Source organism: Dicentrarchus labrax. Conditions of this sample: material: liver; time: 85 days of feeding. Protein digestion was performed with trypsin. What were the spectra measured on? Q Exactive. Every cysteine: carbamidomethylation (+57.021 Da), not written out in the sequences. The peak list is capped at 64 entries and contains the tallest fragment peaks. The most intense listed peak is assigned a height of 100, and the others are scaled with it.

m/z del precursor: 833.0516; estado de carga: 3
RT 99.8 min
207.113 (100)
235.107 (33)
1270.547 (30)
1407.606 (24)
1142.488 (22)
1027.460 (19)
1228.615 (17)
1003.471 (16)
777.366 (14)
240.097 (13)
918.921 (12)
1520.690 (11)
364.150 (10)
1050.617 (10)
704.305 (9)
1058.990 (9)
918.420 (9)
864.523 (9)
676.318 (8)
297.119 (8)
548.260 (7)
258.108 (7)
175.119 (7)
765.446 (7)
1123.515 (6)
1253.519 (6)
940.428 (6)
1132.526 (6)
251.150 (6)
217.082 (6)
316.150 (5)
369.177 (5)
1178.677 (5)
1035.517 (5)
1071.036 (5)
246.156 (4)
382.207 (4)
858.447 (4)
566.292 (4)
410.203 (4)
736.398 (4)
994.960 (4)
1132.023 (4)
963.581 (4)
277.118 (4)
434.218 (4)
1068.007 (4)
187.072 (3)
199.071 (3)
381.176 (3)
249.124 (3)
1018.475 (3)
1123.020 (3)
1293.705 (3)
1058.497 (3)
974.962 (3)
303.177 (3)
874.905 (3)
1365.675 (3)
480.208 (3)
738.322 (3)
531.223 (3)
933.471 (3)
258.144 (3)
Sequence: SFEQGLSEVLHQDSYTQNMQR
ID confidence: confident, 99%
Modifications: none | Theoretical neutral mass: 2496.1340 Da | Precursor error: -0.4 ppm | Explained intensity: 78% | Cleavages seen: 18 of 20 | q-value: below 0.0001 | From protein: UDP-glucuronosyltransferase (ugt5d1, A0A8C4DWD0) | Position in protein: 426-446 | Measured neutral mass: 2496.133 Da | Residues whose order the peaks leave open: S1-F2, E8-V9
Marked peaks:
a2 207.113
b2 235.107
y10 1270.547
y11 1407.606
y9 1142.488
y8 1027.460
y17²⁺ 1003.471
y6 777.366
internal EQ-H2O 240.097
y15²⁺+i 918.921
y12 1520.690
b3 364.150
y11²⁺ 704.305
y18-NH3²⁺ 1058.990
y15²⁺ 918.420
y5 676.318
y4 548.260
internal EQ 258.108
y1 175.119
y19-NH3²⁺ 1123.515
y10-NH3 1253.519
y7 940.428
y19²⁺+i 1132.526
internal LH 251.150
internal SE 217.082
internal SEV 316.150
y17-NH3²⁺ 994.960
y19²⁺ 1132.023
internal FE 277.118
y3 434.218
internal SE-H2O 199.071
internal FE-CO 249.124
y19-H2O²⁺ 1123.020
y18-H2O²⁺ 1058.497
y16²⁺ 974.962
y2 303.177
y14²⁺ 874.905
internal SYTQ 480.208
b5-H2O 531.223
internal GLS 258.144